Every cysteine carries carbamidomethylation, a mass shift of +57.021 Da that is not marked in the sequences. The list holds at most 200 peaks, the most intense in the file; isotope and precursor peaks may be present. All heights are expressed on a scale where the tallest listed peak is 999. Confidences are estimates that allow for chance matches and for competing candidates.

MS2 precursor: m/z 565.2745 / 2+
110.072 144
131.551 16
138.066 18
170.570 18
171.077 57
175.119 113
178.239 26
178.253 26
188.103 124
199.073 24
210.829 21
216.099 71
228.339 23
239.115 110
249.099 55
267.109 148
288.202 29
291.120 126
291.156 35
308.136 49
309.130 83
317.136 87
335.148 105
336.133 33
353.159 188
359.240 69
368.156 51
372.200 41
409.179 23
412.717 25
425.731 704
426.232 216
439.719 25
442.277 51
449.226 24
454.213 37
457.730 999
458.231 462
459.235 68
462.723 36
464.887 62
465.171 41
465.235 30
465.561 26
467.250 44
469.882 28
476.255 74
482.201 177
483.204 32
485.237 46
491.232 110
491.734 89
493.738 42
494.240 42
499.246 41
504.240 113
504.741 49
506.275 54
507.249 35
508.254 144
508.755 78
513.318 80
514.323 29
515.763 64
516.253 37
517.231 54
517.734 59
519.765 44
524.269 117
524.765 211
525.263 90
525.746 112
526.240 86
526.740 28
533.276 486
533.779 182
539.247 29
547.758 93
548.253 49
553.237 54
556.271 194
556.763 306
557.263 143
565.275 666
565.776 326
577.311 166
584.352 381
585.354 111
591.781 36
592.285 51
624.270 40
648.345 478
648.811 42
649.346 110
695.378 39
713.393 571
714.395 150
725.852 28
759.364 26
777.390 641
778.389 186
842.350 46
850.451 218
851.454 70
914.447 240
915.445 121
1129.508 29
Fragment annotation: 110.072 [immonium H], 175.119 [y_1], 188.103 [a_2], 199.073 [b_2-NH3], 216.099 [b_2], 239.115 [internal TH], 249.099 [internal HE-H2O], 267.109 [internal HE], 288.202 [y_2], 335.148 [b_3-H2O], 336.133 [b_3-NH3], 353.159 [b_3], 359.240 [y_3], 368.156 [internal THE], 425.731 [y_8-CH4SO 2+], 426.232 [y_8-CH4SO 2+ isotope], 442.277 [y_4-CH4SO], 457.730 [y_8 2+], 458.231 [y_8 2+ isotope], 465.171 [b_4-NH3], 476.255 [y_9-CH4SO 2+], 482.201 [b_4], 483.204 [b_4 isotope], 499.246 [y_9-H2O 2+], 506.275 [y_4], 508.254 [y_9 2+], 508.755 [y_9 2+ isotope], 513.318 [y_5-CH4SO], 514.323 [y_5-CH4SO isotope], 533.276 [p-CH4SO 2+], 533.779 [p-CH4SO 2+ isotope], 553.237 [b_5], 556.271 [p-H2O 2+], 556.763 [p-NH3 2+], 557.263 [p-NH3 2+ isotope], 565.275 [p 2+], 565.776 [p 2+ isotope], 577.311 [y_5], 584.352 [y_6-CH4SO], 585.354 [y_6-CH4SO isotope], 624.270 [b_6], 648.345 [y_6], 649.346 [y_6 isotope], 713.393 [y_7-CH4SO], 714.395 [y_7-CH4SO isotope], 777.390 [y_7], 778.389 [y_7 isotope], 842.350 [b_8], 850.451 [y_8-CH4SO], 851.454 [y_8-CH4SO isotope], 914.447 [y_8], 915.445 [y_8 isotope]
Ranked matches:
* NTHEAAM[Oxidation]ALR 99%
Mods: oxidation on M7
Monoisotopic mass: 1128.5346 Da
Protein's organism: Caenorhabditis elegans
Observed mass: 1128.534 Da

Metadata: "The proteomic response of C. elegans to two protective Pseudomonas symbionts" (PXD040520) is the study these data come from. The sample derives from Caenorhabditis elegans. Conditions of this sample: material: whole body; genotype: wild type; treatment: Escherichia coli OP50 (control); time: 12 h post L4 (young adult); medium: peptone-free medium plates. The sample was digested using trypsin. Acquired on Orbitrap Fusion Lumos with HCD.